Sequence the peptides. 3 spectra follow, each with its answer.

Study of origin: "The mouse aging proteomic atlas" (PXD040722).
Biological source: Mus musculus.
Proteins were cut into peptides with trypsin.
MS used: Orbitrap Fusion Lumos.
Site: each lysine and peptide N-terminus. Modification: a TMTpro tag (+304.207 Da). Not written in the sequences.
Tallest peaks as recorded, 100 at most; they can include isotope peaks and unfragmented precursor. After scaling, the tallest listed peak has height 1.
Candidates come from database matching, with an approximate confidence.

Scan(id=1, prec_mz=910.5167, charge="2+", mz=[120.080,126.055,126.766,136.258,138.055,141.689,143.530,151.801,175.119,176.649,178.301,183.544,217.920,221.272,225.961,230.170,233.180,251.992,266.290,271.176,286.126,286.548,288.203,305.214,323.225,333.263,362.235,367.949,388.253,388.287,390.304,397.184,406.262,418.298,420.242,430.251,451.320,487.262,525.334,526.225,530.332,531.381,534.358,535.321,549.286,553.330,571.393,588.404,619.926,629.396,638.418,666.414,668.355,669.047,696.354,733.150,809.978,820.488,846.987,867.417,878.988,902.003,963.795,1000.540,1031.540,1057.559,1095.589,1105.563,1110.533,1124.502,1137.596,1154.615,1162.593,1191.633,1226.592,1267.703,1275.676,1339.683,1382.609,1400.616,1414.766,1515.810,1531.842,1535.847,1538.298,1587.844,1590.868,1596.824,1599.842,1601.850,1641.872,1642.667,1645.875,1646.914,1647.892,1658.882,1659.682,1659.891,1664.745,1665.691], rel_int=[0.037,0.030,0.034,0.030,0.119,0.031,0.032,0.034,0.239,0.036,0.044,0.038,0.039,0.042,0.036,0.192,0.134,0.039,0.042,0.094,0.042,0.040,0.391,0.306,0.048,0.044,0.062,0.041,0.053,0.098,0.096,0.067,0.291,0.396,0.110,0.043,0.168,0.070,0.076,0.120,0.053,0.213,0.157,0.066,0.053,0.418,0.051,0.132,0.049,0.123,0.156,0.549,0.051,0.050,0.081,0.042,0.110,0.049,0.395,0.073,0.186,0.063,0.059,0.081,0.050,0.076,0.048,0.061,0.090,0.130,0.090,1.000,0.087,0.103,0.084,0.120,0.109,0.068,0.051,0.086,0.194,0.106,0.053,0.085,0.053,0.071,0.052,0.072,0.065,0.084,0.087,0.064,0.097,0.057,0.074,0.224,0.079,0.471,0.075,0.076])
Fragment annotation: 120.080 -> immonium F, 175.119 -> y1, 271.176 -> y2-NH3, 288.203 -> y2, 305.214 -> intact tag, 397.184 -> int PGAGN, 406.262 -> b1, 525.334 -> a2, 526.225 -> int PGAGNE, 530.332 -> y4, 535.321 -> b2-H2O, 553.330 -> b2, 629.396 -> y5, 638.418 -> a3, 666.414 -> b3, 820.488 -> b5, 902.003 -> precursor-NH3++, 1000.540 -> y9, 1057.559 -> y10, 1137.596 -> y11-NH3, 1154.615 -> y11, 1191.633 -> b9, 1267.703 -> y12, 1414.766 -> y13, 1515.810 -> b12-NH3
Ranked matches:
  TFLPGAGNEVLELR (prob. 99%)
Formula: C76[13C]7H135N19[15N]2O24
Theoretical neutral mass: 1819.0164 Da
Taxon: Mus musculus
Neutral mass: 1819.019 Da

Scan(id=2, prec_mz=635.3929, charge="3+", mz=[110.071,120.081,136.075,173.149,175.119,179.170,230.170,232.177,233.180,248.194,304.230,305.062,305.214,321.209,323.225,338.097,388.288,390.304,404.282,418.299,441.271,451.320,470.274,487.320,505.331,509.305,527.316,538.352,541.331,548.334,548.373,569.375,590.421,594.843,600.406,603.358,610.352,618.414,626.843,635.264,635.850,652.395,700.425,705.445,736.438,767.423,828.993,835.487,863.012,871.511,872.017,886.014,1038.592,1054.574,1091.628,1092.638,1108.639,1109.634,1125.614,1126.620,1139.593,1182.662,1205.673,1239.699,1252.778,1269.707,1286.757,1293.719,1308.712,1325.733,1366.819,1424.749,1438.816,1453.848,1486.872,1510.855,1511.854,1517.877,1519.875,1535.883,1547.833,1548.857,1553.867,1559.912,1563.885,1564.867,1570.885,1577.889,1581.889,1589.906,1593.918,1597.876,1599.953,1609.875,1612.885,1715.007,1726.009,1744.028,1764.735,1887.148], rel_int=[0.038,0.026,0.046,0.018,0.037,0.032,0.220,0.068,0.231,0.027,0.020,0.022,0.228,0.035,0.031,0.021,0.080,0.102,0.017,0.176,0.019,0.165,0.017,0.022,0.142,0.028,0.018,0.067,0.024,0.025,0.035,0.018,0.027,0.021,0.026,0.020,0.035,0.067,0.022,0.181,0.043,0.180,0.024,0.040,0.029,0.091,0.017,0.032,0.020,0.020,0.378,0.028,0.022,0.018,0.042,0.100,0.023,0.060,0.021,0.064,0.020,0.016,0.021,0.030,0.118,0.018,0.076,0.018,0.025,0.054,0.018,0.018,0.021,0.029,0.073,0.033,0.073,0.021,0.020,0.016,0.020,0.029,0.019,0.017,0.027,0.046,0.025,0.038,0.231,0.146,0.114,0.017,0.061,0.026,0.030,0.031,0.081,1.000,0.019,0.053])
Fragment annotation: 305.214 -> intact tag, 390.304 -> a1, 418.299 -> b1, 451.320 -> y1, 487.320 -> b2-H2O, 505.331 -> b2, 538.352 -> y2, 569.375 -> b5++, 590.421 -> a3, 600.406 -> b3-H2O, 618.414 -> b3, 652.395 -> y3, 700.425 -> y7++, 705.445 -> b4, 767.423 -> y4, 1252.778 -> b6, 1286.757 -> y6, 1366.819 -> b7, 1453.848 -> b8, 1486.872 -> y8
Ranked matches:
  LSISKDNSK (prob. 99%)
Formula: C65[13C]21H149N15[15N]6O25
Theoretical neutral mass: 1903.1560 Da
Neutral mass: 1903.157 Da

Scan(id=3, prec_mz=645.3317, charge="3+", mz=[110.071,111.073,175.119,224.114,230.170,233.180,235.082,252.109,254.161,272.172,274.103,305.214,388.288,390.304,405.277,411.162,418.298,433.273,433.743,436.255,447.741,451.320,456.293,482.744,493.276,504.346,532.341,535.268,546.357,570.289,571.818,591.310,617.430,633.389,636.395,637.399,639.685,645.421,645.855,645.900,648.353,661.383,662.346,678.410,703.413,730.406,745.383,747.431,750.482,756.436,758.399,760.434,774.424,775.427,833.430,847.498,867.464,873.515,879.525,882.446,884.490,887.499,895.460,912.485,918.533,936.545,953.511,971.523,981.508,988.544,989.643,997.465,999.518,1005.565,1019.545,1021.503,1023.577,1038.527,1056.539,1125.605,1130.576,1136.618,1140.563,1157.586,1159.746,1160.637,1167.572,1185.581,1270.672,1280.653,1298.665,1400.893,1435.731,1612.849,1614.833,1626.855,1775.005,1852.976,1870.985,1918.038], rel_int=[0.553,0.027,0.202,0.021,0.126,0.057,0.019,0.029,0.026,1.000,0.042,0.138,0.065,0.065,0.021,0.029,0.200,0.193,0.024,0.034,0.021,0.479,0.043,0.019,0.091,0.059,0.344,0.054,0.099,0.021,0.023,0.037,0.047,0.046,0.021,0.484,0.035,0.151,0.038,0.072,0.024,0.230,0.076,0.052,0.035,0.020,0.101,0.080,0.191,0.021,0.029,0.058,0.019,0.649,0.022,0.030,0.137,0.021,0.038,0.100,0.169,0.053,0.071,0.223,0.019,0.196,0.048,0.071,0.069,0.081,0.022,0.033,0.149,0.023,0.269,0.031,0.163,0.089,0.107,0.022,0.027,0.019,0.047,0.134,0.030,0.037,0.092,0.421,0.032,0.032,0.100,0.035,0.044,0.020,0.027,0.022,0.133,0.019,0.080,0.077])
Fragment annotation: 110.071 -> immonium H, 111.073 -> immonium H isotope, 175.119 -> y1, 305.214 -> intact tag, 436.255 -> b1, 493.276 -> b2, 591.310 -> y5, 662.346 -> y6, 703.413 -> b4, 745.383 -> y7-CH4SO, 760.434 -> b5, 873.515 -> b6, 882.446 -> y8-CH4SO, 988.544 -> b7, 997.465 -> y9-CH4SO, 1125.605 -> b8, 1167.572 -> y11-CH4SO, 1280.653 -> y12-CH4SO
Ranked matches:
  MGPLGLDHM[+15.9949]ASSIER (prob. 90%)
Formula: C75[13C]7H137N21[15N]2O26S2
Theoretical neutral mass: 1932.9722 Da
Taxon: Mus musculus
Neutral mass: 1932.973 Da